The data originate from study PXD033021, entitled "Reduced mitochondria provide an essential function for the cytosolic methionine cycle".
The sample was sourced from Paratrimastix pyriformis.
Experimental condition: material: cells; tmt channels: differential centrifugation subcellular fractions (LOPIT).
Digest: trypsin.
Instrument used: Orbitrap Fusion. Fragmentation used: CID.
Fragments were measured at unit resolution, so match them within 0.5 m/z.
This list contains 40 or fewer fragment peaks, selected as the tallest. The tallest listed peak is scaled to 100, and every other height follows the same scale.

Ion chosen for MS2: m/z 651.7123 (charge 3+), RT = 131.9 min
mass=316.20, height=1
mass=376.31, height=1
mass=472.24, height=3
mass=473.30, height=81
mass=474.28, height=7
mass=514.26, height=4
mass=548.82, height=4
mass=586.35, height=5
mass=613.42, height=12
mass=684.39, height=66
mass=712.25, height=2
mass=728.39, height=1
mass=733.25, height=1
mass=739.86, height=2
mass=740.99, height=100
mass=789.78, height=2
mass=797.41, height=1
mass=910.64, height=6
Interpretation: [TMT6plex]-NAVPDALWEAAIPK[TMT6plex] - secure, 99%
Share of listed intensity explained: 96%; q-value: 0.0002; Protein match: Mannosyltransferase (PAPYR_8194, A0ABQ8UB77); Protein positions: 612-625; Precursor neutral mass: 1952.115 Da; Stretches of unproven order: N1-V3, P4-A6, P13-K14
Annotation:
- a1, 316.20
- y2, 473.30
- y2 13C, 474.28
- b3, 514.26
- b8++, 548.82
- y3, 586.35
- b9++, 613.42
- b11++, 684.39
- b12++, 740.99
- b6, 797.41
- b7, 910.64